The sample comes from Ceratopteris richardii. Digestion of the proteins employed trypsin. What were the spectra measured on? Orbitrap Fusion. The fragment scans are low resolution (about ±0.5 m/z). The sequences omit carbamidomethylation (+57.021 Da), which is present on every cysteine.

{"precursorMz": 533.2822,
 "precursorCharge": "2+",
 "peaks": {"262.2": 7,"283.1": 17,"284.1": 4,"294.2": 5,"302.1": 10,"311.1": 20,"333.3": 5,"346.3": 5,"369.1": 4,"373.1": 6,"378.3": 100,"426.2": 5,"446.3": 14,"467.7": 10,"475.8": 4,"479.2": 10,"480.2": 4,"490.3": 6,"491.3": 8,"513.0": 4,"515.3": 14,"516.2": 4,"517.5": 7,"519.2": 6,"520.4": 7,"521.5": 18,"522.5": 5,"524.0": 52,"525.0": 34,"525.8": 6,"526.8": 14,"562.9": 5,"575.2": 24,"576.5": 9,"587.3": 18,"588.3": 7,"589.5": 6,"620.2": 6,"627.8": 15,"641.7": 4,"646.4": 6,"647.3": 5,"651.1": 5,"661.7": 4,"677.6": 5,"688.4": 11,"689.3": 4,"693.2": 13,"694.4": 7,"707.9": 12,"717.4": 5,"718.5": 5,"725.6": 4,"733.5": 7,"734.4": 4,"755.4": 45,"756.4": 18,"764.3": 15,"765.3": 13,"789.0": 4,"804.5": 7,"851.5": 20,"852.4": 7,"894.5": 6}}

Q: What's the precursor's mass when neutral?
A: Result 1064.550 Da; calc: (m/z − 1.00728) × 2.

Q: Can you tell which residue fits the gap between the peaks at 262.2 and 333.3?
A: The interval measures 71.1 and matches alanine (A), residue mass 71.0.

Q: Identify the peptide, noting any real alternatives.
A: VDYLELASR
Chance of being right: 99%

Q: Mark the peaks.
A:
* 262.2 = y2 +SR
* 333.3 = y3 +A
* 446.3 = y4 +L
* 575.2 = y5 +E
* 688.4 = y6 +L
* 851.5 = y7 +Y
* 426.2 = y7^2
* 378.3 = b3 +VDY
* 491.3 = b4 +L
* 733.5 = b6 +EL
* 804.5 = b7 +A
* 524.0 = prec-H2O^2
* 689.3 = y6 isotope
* 734.4 = b6 isotope
* 852.4 = y7 isotope

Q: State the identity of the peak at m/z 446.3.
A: m/z 446.3 is assigned as y4, that is, the last 4 residues (LASR), charge 1+.